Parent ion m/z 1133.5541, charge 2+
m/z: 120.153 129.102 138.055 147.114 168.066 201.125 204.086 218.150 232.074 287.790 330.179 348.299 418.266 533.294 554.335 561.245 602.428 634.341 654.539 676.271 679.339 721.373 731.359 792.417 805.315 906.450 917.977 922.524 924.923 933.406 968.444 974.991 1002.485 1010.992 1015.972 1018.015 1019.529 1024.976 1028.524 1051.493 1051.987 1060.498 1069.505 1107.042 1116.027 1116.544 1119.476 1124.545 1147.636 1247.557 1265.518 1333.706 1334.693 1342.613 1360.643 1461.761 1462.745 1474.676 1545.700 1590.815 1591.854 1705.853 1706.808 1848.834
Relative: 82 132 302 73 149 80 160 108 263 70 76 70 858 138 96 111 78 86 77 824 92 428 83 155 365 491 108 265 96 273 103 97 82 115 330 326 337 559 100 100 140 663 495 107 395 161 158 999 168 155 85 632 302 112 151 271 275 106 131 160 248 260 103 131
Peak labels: 147.114 (y1 +K); 218.150 (y2 +A); 418.266 (y4 +SL); 533.294 (y5 +D); 634.341 (y6 +T); 721.373 (y7 +S); 792.417 (y8 +A); 906.450 (y9 +N); 1019.529 (y10 +I); 1147.636 (y11 +K); 1333.706 (y13 +GE); 1590.815 (y15 +EK); 1705.853 (y16 +D); 1018.015 (y19 2+ +SNK); 232.074 (b2 +AC[Carbamidomethyl]); 561.245 (b5 +SNK); 676.271 (b6 +D); 805.315 (b7 +E); 933.406 (b8 +K); 1119.476 (b10 +GE); 1247.557 (b11 +K); 1360.643 (b12 +I); 1474.676 (b13 +N); 1848.834 (b17); 924.923 (b17 2+); 968.444 (b18 2+ +S); 1024.976 (b19 2+ +L); 1060.498 (b20 2+ +A); 129.102 (y1-H2O); 201.125 (y2-NH3); 1015.972 (b19-H2O 2+); 1051.493 (b20-H2O 2+); 1051.987 (b20-NH3 2+); 1124.545 (precursor-H2O 2+); 330.179 (internal SNK)
Proposed sequence: AC[Carbamidomethyl]SNKDEKGEKINASTDSLAK
Confidence: very high
Alternatives: n/a
Mods: carbamidomethylation on C2; Elemental formula: C91H156N28O37S; Theoretical neutral mass: 2265.0907 Da; Error: +1.3 ppm; Bonds covered: 16 of 20; Protein: A-kinase anchor protein 4 (AKAP4, Q5JQC9); Position in protein: 522-542; Order not fixed by the main ion series: A1-C2, S3-K5, G9-E10

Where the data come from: The biological material was derived from Homo sapiens. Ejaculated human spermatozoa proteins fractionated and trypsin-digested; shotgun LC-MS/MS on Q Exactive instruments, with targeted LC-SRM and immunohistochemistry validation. Sample details: material: ejaculated spermatozoa. Digestion enzyme: trypsin. Ion dissociation was performed by HCD.